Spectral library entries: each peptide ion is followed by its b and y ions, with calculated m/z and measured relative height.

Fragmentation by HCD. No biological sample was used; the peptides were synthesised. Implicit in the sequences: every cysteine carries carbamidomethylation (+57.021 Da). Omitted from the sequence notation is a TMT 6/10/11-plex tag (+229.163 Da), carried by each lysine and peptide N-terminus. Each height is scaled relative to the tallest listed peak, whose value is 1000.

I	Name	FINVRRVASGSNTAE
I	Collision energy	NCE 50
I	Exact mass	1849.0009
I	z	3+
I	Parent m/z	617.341
# mass | INTENSITY | assignment
148.060 | 1000 | y1
219.098 | 300 | y2
377.239 | 690 | b1
430.271 | 100 | b5 2+
490.323 | 370 | b2
508.322 | 70 | b6 2+
557.856 | 20 | b7 2+
593.375 | 30 | b8 2+
604.366 | 460 | b3
636.891 | 40 | b9 2+
665.401 | 60 | b10 2+
703.434 | 190 | b4
708.917 | 40 | b11 2+
765.939 | 60 | b12 2+
859.535 | 50 | b5

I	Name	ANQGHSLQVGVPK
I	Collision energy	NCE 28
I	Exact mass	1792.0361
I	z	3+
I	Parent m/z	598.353
# mass | INTENSITY | assignment
237.168 | 40 | y2 2+
369.198 | 130 | b5 2+
376.276 | 60 | y1
412.714 | 340 | b6 2+
469.256 | 200 | b7 2+
473.328 | 1000 | y2
533.286 | 720 | b8 2+
572.397 | 70 | y3
582.820 | 420 | b9 2+
600.330 | 60 | b4
611.331 | 510 | b10 2+
629.418 | 430 | y4
660.865 | 300 | b11 2+
728.487 | 200 | y5
737.389 | 60 | b5
824.421 | 20 | b6
856.545 | 100 | y6
937.505 | 40 | b7
969.629 | 30 | y7
1056.661 | 20 | y8

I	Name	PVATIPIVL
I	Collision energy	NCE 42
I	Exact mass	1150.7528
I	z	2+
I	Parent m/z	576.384
# mass | INTENSITY | assignment
132.102 | 40 | y1
231.170 | 180 | y2
327.223 | 20 | b1
426.291 | 150 | b2
441.307 | 20 | y4
497.328 | 270 | b3
598.376 | 1000 | b4
711.460 | 990 | b5
808.513 | 70 | b6
921.597 | 90 | b7